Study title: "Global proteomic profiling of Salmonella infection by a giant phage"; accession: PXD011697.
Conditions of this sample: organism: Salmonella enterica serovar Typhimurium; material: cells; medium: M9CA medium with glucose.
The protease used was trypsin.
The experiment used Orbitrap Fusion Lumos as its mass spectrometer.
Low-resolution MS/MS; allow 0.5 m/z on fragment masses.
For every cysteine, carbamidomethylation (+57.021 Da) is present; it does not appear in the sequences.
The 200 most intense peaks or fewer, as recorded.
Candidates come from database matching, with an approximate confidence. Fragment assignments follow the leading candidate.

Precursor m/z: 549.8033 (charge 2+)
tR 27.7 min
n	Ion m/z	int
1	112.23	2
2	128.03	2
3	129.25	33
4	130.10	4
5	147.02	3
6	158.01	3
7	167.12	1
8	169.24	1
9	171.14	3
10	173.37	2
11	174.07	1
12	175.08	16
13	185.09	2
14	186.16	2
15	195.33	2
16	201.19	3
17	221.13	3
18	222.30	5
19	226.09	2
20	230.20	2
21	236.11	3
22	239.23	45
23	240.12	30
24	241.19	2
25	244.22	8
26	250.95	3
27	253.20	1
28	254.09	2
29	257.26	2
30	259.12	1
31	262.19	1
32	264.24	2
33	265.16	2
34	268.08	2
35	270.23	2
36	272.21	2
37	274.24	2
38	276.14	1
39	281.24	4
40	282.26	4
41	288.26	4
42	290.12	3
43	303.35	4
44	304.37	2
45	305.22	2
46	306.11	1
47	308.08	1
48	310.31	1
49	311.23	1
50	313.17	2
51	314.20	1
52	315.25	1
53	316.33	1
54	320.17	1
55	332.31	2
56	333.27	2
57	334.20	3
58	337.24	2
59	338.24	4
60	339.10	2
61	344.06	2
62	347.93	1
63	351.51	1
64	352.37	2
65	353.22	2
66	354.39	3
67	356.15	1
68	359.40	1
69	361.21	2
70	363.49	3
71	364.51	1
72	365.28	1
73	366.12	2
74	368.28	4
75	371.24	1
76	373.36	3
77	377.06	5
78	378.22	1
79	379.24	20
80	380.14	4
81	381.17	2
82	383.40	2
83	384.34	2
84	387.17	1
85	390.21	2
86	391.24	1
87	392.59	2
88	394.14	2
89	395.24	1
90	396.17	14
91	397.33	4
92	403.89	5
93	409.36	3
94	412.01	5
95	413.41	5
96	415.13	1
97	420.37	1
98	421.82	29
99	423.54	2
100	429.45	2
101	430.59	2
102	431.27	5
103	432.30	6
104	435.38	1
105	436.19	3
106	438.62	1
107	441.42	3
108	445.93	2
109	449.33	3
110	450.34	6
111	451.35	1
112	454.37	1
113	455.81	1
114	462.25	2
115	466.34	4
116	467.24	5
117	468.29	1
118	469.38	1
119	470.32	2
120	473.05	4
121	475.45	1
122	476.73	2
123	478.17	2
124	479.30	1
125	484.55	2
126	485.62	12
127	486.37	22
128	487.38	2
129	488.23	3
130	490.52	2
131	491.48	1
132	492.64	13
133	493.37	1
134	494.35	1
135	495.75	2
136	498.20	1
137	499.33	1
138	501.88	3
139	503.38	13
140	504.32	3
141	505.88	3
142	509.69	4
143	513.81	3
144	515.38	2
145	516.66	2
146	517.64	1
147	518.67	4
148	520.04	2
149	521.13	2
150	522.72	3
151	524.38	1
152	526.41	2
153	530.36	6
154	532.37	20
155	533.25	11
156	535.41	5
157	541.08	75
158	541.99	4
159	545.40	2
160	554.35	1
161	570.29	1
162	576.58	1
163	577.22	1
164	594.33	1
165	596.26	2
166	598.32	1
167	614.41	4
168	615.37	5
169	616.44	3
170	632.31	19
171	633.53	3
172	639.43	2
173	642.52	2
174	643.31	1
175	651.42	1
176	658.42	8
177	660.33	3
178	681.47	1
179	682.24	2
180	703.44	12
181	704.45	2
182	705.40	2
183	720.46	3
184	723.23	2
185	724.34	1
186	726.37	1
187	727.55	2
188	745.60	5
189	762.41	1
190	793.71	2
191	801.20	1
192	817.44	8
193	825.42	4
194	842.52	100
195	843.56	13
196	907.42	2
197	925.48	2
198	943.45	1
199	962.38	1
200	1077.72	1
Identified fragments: y1 = 175.08, y2 = 303.35, y3 = 431.27, y4 = 530.36, y5 = 658.42, y7 = 842.52, y7^2+ = 421.82, y8^2+ = 485.62, b3 = 354.39, b4 = 441.42, b2-H2O = 239.23, b3-NH3 = 337.24, prec-H2O^2+ = 541.08, y7 M+1 = 843.56
Putative IDs:
#1 QKPSQVQQR: confident
Chemical formula: C45H79N17O15
Monoisotopic mass: 1097.5942 Da
Precursor error: -1.9 ppm
Bonds covered: 8 of 8
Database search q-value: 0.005